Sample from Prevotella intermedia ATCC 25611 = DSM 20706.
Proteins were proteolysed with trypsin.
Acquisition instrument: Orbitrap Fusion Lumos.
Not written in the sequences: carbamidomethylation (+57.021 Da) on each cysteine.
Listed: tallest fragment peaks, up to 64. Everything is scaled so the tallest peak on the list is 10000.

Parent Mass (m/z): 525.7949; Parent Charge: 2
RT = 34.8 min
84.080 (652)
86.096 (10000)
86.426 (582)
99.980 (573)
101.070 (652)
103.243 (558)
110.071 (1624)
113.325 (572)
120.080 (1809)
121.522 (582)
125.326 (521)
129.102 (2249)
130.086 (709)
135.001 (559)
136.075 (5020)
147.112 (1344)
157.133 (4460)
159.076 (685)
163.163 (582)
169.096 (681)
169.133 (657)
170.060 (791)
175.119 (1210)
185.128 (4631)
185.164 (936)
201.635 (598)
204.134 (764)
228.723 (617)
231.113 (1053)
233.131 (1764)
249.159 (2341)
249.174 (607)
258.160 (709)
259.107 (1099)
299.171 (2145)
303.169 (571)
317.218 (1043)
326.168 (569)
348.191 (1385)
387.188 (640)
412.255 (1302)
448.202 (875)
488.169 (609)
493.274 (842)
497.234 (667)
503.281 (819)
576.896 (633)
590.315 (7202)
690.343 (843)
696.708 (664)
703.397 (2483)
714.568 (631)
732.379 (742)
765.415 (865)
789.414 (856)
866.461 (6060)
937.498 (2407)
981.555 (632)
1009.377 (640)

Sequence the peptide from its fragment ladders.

The neutral mass of the precursor (m/z 525.7949, 2+) is 1049.575 Da.

With water plus a proton (19.018) as the starting point, the y ladder from the C-terminus reads:
y1 147.112: +128.094 = K
y2 204.134: +57.022 = G
y3 317.218: +113.084 = L/I
y 503.281: +186.063 = maybe W, or A + D, or E + G; order not shown
y 590.315: +87.034 = S
y 703.397: +113.082 = L/I
y 866.461: +163.064 = Y
y 937.498: +71.037 = A
Spacing between the final y ion and MH+: 113.08 = L/I

b fragments, read from the N-terminus, starting with one proton (1.007):
b2 185.128: +184.121 = maybe A + L/I; order not shown
b3 348.191: +163.063 = Y

From these steps alone: LAYLS<gap 186.063>LGK. Read L as L or I.

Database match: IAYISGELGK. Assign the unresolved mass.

186.063 = GE (calculated 186.064)
The peptide's calculated mass is 1049.576 Da.

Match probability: 99%
Assigned peaks: K-NH3 immonium (84.080), L/I immonium (86.096), y1-H2O (129.102), y1-NH3 (130.086), Y immonium (136.075), y1 (147.112), a2 (157.133), b2 (185.128), y2 (204.134), y3 (317.218), b3 (348.191), internal-ISGE (387.188), y5 (503.281), y6 (590.315), y7 (703.397), y8 (866.461), y9 (937.498)